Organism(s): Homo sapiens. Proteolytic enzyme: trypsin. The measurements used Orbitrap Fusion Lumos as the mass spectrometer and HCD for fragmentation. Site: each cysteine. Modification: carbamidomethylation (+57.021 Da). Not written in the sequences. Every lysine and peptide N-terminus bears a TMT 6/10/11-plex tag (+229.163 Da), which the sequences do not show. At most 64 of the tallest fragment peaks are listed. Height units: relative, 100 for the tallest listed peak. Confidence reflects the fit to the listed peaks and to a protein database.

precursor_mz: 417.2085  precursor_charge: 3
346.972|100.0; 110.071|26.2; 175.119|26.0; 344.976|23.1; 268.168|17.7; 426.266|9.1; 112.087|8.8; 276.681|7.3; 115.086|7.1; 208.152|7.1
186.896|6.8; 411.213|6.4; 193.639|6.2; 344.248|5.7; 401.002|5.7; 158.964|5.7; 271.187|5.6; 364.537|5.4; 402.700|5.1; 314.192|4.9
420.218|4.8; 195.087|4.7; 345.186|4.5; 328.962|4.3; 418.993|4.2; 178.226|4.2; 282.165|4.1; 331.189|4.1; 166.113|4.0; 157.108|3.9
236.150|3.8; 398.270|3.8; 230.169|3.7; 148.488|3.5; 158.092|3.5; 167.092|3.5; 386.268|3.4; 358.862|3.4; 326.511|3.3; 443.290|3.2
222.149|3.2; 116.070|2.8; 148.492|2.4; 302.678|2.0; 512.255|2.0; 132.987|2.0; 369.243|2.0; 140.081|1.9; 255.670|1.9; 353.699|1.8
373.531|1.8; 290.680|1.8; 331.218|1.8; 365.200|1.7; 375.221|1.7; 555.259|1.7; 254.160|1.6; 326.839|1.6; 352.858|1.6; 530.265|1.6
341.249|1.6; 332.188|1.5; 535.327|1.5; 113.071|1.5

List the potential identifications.
RGHS[Phospho]GDRR (confident)

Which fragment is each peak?
imm(H)	110.071
imm(R-NH3)	112.087
y1-H2O	157.108
y1-NH3	158.092
y2++	166.113
y1	175.119
b1++	193.639
b2++	222.149
cleaved tag	230.169
b3-NH3++	282.165
b3++	290.680
y2-NH3	314.192
y2	331.218
b5-H3PO4++	353.699
b1	386.268
b2-NH3	426.266
b2	443.290

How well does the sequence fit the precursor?
The calculated m/z equals 417.2086; accordingly, the error equals -0.2 ppm.